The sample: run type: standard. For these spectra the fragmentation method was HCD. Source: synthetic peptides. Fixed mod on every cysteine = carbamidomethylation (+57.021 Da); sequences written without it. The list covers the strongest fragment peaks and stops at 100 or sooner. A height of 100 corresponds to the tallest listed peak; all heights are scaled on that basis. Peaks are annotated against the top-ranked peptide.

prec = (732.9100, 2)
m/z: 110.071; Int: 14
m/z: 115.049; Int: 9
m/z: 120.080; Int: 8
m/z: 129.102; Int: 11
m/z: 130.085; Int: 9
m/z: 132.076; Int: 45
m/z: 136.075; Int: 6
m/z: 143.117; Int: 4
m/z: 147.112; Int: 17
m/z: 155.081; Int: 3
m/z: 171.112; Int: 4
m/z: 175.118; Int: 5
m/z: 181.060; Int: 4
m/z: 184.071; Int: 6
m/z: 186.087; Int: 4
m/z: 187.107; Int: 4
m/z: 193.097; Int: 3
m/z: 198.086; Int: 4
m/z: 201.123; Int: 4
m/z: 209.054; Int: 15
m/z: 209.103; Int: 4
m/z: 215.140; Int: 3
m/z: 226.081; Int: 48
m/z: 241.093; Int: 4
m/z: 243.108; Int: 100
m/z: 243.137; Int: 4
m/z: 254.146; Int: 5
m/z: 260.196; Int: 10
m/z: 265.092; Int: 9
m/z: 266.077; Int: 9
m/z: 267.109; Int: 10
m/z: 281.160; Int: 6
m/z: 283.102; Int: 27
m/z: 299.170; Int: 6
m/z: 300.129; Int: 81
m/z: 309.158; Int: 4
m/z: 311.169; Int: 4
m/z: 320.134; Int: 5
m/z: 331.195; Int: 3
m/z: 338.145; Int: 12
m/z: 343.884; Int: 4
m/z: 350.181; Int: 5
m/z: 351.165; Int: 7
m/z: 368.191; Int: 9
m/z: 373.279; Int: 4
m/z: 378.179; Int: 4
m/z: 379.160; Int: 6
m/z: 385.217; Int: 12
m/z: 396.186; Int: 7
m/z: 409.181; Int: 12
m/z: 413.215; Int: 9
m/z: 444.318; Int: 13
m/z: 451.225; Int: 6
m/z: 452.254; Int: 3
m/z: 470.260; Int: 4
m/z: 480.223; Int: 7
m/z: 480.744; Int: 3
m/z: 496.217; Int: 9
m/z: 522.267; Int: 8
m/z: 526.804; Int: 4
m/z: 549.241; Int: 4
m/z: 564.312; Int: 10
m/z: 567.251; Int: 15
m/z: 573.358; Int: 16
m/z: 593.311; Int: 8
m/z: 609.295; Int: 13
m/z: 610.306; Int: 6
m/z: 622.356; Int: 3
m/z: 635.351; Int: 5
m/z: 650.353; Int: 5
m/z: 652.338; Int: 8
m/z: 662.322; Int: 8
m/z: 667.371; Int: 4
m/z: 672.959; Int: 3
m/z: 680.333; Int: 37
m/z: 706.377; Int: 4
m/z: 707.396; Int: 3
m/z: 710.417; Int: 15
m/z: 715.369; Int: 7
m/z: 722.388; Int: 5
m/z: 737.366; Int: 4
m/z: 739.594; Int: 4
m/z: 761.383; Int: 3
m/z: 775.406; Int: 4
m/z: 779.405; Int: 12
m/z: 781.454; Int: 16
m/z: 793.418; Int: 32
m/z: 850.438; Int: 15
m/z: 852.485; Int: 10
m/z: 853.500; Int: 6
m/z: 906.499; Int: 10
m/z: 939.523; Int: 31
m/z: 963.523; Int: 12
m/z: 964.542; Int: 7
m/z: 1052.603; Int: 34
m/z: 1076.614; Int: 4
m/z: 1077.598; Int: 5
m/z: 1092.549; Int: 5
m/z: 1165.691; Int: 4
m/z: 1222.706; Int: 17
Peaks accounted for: b2 = 243.11; b3 = 300.13; b2-NH3 = 226.08; y10 = 1052.60; y9 = 939.52; b3-NH3 = 283.10; y12 = 1222.71; y1 = 147.11; y5 = 573.36; y7 = 781.45; y6 = 710.42; Imm-H = 110.07; y4 = 444.32; a4 = 385.22; int AAHE = 409.18; int AHE = 338.15; y1-H2O = 129.10; y2 = 260.20; int HE = 267.11; y8 = 852.49; b4 = 413.22; y1-NH3 = 130.09; b4-NH3 = 396.19; int HEAL = 451.23; int QGI = 299.17; b11 = 1092.55; int AHE-H2O = 320.13; int QG = 186.09; y13-NH3^2 = 667.37; int GI = 171.11; y11 = 1165.69; int GI-CO = 143.12; int LS = 201.12; y10^2 = 526.80; int AH = 209.10; y9^2 = 470.26; y3 = 373.28
Sequence: NQGILSAAHEALLK
Reliability: 99%
PTMs: none
Molecular formula: C64H109N19O20
Calculated monoisotopic mass: 1463.8096 Da
Mass error: -2.9 ppm
Share of listed intensity explained: 55%
Bond coverage: 12 of 13
Order not fixed by the main ion series: N1-Q2